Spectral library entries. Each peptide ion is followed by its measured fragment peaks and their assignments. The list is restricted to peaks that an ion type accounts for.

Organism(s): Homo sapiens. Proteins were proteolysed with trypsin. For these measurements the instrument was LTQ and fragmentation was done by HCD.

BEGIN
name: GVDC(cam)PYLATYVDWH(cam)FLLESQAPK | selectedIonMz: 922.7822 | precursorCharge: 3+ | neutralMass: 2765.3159
mz	relative abundance	label
120.081	0.14	imm. F
129.102	0.69	a2+
133.043	0.30	imm. C(cam)
136.076	0.38	imm. Y
147.113	0.16	y1+
157.097	0.45	b2+
159.092	0.10	imm. W
215.102	0.10	int(VD)
226.155	0.15	y2-H2O+
233.128	0.53	int(PY-CO)
244.165	1.00	y2+
248.070	0.18	int(DC(cam)-CO)
249.159	0.11	int(YL-CO)
261.123	0.62	int(PY)
265.117	0.07	int(TY)
272.124	0.49	b3+
276.065	0.25	int(DC(cam))
277.155	0.08	int(YL)
315.202	0.26	y3+
374.208	0.29	int(PYL)
378.167	0.11	int(YVD)
421.154	0.22	int(C(cam)PY)
445.243	0.12	int(PYLA)
530.294	0.17	y5+
536.179	0.08	int(DC(cam)PY)
546.296	0.07	int(PYLAT)
659.332	0.08	y6+
706.870	0.12	y11++
772.418	0.11	y7+
885.508	0.14	y8+
895.448	0.11	y14++
945.972	0.09	y15++
946.473	0.11	y15++ 13C
981.498	0.17	y16++
1032.574	0.25	y9+
1038.031	0.09	y17++
1038.532	0.13	y17++ 13C
1226.648	0.19	y10+
1412.737	0.09	y11+
1890.956	0.07	y15+
END
Reliability: very likely